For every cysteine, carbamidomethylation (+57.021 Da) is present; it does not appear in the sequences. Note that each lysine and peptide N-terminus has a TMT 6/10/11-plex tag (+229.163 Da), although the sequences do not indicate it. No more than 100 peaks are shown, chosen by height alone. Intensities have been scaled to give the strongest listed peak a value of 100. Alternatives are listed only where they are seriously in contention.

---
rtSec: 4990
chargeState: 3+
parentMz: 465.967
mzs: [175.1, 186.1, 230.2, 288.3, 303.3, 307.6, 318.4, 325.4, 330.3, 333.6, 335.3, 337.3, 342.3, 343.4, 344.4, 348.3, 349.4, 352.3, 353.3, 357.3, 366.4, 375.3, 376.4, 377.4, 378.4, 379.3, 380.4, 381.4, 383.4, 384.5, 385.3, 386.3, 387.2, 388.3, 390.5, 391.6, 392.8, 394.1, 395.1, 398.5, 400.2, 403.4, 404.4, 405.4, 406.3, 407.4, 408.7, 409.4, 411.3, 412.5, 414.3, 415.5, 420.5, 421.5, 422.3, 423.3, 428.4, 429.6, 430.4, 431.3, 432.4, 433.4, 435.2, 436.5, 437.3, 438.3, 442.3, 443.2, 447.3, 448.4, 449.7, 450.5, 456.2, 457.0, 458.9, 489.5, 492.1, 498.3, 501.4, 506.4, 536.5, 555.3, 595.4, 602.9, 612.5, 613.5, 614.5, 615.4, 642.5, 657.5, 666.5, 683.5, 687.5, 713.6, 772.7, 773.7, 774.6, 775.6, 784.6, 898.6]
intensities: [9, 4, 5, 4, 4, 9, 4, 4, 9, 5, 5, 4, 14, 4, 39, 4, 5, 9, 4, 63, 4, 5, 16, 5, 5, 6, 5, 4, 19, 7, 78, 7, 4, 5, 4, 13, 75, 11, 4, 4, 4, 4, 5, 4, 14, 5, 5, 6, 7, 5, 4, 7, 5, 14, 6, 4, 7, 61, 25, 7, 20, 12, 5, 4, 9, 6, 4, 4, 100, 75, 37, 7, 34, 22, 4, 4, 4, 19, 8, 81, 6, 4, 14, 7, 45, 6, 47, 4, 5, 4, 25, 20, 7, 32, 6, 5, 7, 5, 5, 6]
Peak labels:
175.1  y1
288.3  y2
385.3  y3
498.3  y4
612.5  y5
683.5  y6
342.3  y6++
501.4  b3
614.5  b4
713.6  b5
357.3  b5++
784.6  b6
392.8  b6++
898.6  b7
449.7  b7++
506.4  b8++
595.4  y5-NH3
666.5  y6-NH3
386.3  y3 13C
613.5  y5 13C
615.4  b4 13C
Possible sequences:
1) VTALVANLPIR	confident, 99%
Mods: only the fixed ones; Formula: C61[13C]4H115N16[15N]O16; Calculated monoisotopic mass: 1394.8812 Da; Matched intensity: 43%; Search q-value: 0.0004; Organism: Synechococcus elongatus

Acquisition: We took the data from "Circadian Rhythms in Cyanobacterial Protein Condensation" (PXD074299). The sample analysed here came from Synechococcus elongatus PCC 7942 = FACHB-805. The sample: strain: PCC 7942; time: dusk; extract: soluble supernatant fraction. enzyme=trypsin. Instrument and fragmentation method: Orbitrap Fusion Lumos, CID. Fragment tolerance: 0.5 m/z.